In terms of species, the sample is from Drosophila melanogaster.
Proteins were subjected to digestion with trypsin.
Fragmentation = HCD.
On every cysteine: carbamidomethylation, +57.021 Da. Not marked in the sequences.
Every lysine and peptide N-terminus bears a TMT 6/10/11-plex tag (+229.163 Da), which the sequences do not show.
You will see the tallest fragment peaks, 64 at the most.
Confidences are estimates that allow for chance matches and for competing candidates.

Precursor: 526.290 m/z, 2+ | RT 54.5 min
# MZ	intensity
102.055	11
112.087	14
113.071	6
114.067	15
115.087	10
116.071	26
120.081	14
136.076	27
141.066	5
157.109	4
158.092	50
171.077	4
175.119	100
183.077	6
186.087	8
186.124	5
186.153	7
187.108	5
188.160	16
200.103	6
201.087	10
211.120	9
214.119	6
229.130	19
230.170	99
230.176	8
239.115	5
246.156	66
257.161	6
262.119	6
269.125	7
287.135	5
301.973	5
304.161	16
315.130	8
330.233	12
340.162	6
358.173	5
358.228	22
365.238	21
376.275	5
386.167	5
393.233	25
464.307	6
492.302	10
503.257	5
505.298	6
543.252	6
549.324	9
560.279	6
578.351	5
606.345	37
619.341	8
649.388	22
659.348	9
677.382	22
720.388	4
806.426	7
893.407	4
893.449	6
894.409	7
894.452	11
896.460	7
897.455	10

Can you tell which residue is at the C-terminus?
That is arginine (R).

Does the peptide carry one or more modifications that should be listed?
No.

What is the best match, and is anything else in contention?
  YVGGAEAR (99%)

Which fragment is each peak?
102.055 [imm E]; 112.087 [imm R-NH3]; 136.076 [imm Y]; 157.109 [y_1-H2O]; 158.092 [y_1-NH3]; 175.119 [y_1]; 183.077 [internal-AE-H2O]; 186.087 [internal-GGA]; 201.087 [internal-AE]; 214.119 [internal-VGG]; 229.130 [y_2-NH3]; 230.170 [cleaved tag]; 246.156 [y_2]; 315.130 [internal-GGAE]; 358.173 [y_3-NH3]; 365.238 [a_1]; 393.233 [b_1]; 464.307 [a_2]; 492.302 [b_2]; 503.257 [y_5]; 543.252 [y_6-NH3]; 549.324 [b_3]; 560.279 [y_6]; 578.351 [a_4]; 606.345 [b_4]; 649.388 [a_5]; 659.348 [y_7]; 677.382 [b_5]; 806.426 [b_6]

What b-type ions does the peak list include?
b1, b2, b3, b4, b5 and b6.

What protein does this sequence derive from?
Streptavidin (P22629, Streptomyces avidinii), residues 120 to 127.

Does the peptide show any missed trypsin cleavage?
Count: 0.